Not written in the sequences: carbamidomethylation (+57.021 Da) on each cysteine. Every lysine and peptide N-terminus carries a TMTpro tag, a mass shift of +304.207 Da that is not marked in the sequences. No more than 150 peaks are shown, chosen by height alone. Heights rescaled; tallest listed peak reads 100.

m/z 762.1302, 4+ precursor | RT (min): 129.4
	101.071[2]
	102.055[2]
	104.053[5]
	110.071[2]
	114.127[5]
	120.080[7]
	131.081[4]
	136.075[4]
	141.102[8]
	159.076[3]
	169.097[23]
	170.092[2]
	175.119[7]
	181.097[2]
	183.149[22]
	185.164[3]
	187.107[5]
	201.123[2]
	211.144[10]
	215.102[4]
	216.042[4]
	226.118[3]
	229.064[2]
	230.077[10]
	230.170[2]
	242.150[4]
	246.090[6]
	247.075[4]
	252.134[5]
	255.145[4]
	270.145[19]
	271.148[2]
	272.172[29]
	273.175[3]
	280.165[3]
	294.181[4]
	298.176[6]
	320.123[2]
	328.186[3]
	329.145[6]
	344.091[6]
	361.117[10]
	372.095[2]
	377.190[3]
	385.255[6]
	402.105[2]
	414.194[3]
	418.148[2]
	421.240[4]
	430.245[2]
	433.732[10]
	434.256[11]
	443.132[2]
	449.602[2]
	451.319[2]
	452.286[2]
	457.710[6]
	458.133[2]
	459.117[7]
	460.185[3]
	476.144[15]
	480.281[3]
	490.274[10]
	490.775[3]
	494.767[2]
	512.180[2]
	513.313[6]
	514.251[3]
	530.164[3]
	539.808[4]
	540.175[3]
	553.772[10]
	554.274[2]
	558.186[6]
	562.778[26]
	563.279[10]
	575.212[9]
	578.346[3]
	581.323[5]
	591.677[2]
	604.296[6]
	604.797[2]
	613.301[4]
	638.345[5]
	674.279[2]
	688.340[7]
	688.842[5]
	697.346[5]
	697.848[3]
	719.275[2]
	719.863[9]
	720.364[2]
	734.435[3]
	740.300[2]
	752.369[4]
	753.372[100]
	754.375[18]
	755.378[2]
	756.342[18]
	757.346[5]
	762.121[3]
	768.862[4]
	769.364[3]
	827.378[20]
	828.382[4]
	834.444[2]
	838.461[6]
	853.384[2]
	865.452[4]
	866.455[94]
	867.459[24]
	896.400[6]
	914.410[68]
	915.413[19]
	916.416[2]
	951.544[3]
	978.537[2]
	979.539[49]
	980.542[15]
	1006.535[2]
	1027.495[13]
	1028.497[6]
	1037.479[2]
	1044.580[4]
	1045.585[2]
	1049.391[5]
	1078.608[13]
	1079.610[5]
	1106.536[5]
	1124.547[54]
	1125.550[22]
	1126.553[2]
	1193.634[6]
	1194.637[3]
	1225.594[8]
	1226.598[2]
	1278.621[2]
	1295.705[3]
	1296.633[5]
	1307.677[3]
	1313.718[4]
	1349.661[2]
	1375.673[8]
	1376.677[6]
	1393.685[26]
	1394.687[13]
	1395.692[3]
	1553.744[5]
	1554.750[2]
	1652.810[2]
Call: EFGDLLVDNMDVPATPLSAY[+79.9663]QIPR
Estimated confidence: confident
PTMs: phosphorylation on Y20; Formula: C127[13C]7H211N30[15N]2O44PS; Theoretical neutral mass: 3044.4891 Da; Mass error: +0.9 ppm; Explained intensity: 85%; Cleavages seen: 22 of 23; Residues whose order the peaks leave open: M10-D11
Peak annotations: 101.071 [immonium Q], 102.055 [immonium E], 104.053 [immonium M], 120.080 [immonium F], 131.081 [internal SA-CO], 136.075 [immonium Y], 141.102 [internal PA-CO], 159.076 [internal SA], 169.097 [internal PA], 175.119 [y(1)], 183.149 [internal PL-CO], 187.107 [internal VD-CO], 201.123 [internal LS], 211.144 [internal PL], 215.102 [internal VD], 216.042 [immonium Y(ph)], 230.077 [internal DN], 242.150 [internal QI], 246.090 [internal NM], 247.075 [internal MD], 252.134 [internal PAT-H2O], 255.145 [y(2)-NH3], 270.145 [internal PAT], 271.148 [internal PAT isotope], 272.172 [y(2)], 273.175 [y(2) isotope], 280.165 [internal PLS-H2O], 298.176 [internal PLS], 320.123 [internal FGD], 328.186 [internal LVD], 329.145 [internal VDN], 361.117 [internal DNM], 372.095 [internal Y[+79.9663]Q], 385.255 [y(3)], 402.105 [internal SAY[+79.9663]], 414.194 [y(6)^2+], 434.256 [b(1)], 443.132 [internal AY[+79.9663]Q], 457.710 [y(7)^2+], 460.185 [internal VDNM], 476.144 [internal DNMD], 480.281 [internal PATPL], 513.313 [y(4)], 514.251 [y(8)^2+], 530.164 [internal SAY[+79.9663]Q], 553.772 [y(9)-H2O^2+], 554.274 [y(9)-H2O^2+ isotope], 562.778 [y(9)^2+], 563.279 [y(9)^2+ isotope], 581.323 [b(2)], 604.296 [y(10)-H2O^2+], 604.797 [y(10)-H2O^2+ isotope], 613.301 [y(10)^2+], 638.345 [b(3)], 688.340 [y(12)-H2O^2+], 688.842 [y(12)-H2O^2+ isotope], 697.346 [y(12)^2+], 697.848 [y(12)^2+ isotope], 740.300 [internal PLSAY[+79.9663]Q], 753.372 [b(4)], 754.375 [b(4) isotope], 755.378 [b(4) 2nd isotope], 756.342 [y(5)], 757.346 [y(5) isotope], 827.378 [y(6)], 828.382 [y(6) isotope], 838.461 [a(5)], 866.455 [b(5)], 867.459 [b(5) isotope], 896.400 [y(7)-H2O], 914.410 [y(7)], 915.413 [y(7) isotope], 916.416 [y(7) 2nd isotope], 951.544 [a(6)], 979.539 [b(6)], 980.542 [b(6) isotope], 1027.495 [y(8)], 1028.497 [y(8) isotope], 1078.608 [b(7)], 1079.610 [b(7) isotope], 1106.536 [y(9)-H2O], 1124.547 [y(9)], 1125.550 [y(9) isotope], 1126.553 [y(9) 2nd isotope], 1193.634 [b(8)], 1194.637 [b(8) isotope], 1225.594 [y(10)], 1226.598 [y(10) isotope], 1278.621 [y(11)-H2O], 1296.633 [y(11)], 1307.677 [b(9)], 1375.673 [y(12)-H2O], 1376.677 [y(12)-H2O isotope], 1393.685 [y(12)], 1394.687 [y(12) isotope], 1395.692 [y(12) 2nd isotope], 1553.744 [b(11)], 1554.750 [b(11) isotope], 1652.810 [b(12)]

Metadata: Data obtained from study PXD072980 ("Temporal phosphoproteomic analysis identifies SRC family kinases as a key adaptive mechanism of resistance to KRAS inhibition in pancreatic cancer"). The sample under study is from Homo sapiens. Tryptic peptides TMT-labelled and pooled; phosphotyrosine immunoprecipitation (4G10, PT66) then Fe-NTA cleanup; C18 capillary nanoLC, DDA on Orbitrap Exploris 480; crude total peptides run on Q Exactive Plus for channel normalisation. Recorded for this sample: strain: Panc 04.03; material: pancreatic cancer cells. Proteolysis: trypsin. Acquired on Orbitrap Exploris 480 with HCD.